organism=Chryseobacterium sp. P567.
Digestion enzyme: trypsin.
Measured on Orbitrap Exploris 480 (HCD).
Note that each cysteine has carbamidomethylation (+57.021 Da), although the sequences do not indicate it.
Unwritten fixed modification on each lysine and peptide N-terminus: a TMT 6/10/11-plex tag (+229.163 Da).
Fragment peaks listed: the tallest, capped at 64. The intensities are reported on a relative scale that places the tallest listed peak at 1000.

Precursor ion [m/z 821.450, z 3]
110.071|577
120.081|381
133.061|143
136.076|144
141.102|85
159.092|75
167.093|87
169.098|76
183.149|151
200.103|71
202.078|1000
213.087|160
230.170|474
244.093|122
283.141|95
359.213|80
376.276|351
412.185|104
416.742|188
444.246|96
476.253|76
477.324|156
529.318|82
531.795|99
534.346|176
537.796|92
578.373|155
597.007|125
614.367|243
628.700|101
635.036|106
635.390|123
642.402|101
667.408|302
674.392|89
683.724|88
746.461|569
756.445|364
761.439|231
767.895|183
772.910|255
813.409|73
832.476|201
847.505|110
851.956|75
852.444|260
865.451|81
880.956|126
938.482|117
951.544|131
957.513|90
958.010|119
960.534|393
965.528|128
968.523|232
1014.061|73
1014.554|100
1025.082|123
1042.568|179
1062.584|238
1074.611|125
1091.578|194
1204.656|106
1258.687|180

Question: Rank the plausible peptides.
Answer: LAAEFAQMLPANETPATTK (99%)

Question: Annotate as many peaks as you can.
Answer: 120.081: immonium F | 230.170: intact tag | 283.141: int PAN | 376.276: y1 | 412.185: int PANE | 477.324: y2 | 578.373: y3 | 614.367: b4 | 746.461: y5 | 761.439: b5 | 832.476: b6 | 847.505: y6 | 960.534: b7 | 1091.578: b8 | 1204.656: b9 | 1258.687: y10

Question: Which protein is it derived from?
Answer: Peptidase T (pepT, A0A411DRV4, Chryseobacterium indologenes), residues 250 to 268.

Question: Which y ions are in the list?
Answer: y1, y2, y3, y5, y6 and y10.

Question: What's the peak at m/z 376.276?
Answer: m/z: 376.276 | Ion: y1 | Description: the last residue (K), charge 1+